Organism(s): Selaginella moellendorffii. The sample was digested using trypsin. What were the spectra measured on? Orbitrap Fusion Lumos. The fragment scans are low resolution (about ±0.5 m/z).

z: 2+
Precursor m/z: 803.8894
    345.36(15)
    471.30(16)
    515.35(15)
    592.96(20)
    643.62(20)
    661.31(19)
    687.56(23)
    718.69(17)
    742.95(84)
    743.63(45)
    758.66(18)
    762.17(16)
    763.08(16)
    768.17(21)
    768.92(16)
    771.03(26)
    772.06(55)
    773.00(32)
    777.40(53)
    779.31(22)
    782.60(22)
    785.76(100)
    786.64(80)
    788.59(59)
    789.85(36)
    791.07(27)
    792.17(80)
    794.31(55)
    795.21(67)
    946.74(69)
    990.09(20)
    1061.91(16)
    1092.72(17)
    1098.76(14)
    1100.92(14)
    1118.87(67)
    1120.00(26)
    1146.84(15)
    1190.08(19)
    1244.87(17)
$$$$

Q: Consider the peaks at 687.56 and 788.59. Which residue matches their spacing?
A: Difference 101.03, in line with threonine (T) (residue mass 101.05).

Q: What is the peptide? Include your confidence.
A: TNDSAGDGTTTAAVVAR, 99%

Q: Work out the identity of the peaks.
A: 345.36 = y3; 687.56 = y7; 788.59 = y8; 946.74 = y10; 1118.87 = y12; 661.31 = b7; 1092.72 = b12; 471.30 = b5-H2O; 795.21 = p-H2O++; 1120.00 = y12 13C